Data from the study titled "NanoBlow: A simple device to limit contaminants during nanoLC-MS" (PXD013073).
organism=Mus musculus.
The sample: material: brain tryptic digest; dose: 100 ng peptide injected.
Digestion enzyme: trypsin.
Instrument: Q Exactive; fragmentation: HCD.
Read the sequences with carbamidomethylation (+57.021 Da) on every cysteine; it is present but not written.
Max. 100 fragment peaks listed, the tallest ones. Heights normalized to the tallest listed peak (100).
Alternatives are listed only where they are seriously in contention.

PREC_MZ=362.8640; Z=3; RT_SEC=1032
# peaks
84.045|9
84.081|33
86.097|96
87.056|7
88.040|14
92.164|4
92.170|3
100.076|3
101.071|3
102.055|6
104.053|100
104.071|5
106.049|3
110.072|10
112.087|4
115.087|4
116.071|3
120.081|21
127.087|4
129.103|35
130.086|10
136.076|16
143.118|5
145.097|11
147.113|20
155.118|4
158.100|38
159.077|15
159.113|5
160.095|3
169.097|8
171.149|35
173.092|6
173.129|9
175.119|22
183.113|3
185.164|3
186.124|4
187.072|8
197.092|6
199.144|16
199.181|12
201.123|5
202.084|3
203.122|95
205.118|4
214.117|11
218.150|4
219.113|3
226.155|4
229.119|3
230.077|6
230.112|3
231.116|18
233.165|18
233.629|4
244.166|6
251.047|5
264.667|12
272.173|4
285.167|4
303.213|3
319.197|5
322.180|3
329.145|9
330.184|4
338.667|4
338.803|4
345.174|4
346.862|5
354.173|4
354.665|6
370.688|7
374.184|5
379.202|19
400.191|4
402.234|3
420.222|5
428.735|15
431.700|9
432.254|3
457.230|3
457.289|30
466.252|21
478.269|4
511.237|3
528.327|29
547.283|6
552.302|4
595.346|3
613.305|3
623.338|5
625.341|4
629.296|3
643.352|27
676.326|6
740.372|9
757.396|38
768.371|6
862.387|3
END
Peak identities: {"147.113": "y1", "244.166": "y2", "457.289": "y4", "528.327": "y5", "264.667": "y5^2", "643.352": "y6", "322.180": "y6^2", "757.396": "y7", "379.202": "y7^2", "428.735": "y8^2", "478.269": "y9^2", "231.116": "b2", "330.184": "b3", "129.103": "y1-H2O", "130.086": "y1-NH3", "226.155": "y2-H2O", "625.341": "y6-H2O", "740.372": "y7-NH3", "370.688": "y7-NH3^2", "420.222": "y8-NH3^2", "203.122": "a2", "285.167": "int AGR", "329.145": "int VND", "84.081": "imm(K-NH3)", "87.056": "imm(N)", "88.040": "imm(D)", "104.053": "imm(M)", "112.087": "imm(R-NH3)"}
Call: MVVNDAGRPK (confidence 99%)
Modifications: none
Elemental formula: C45H79N15O14S
Calculated mass: 1085.5652 Da
Matched intensity: 49%
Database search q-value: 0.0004
Protein: Heat shock cognate 71 kDa protein (Hspa8, P63017)
Organism: Mus musculus
Precursor neutral mass: 1085.570 Da
Cleavage: one end was not made by the enzyme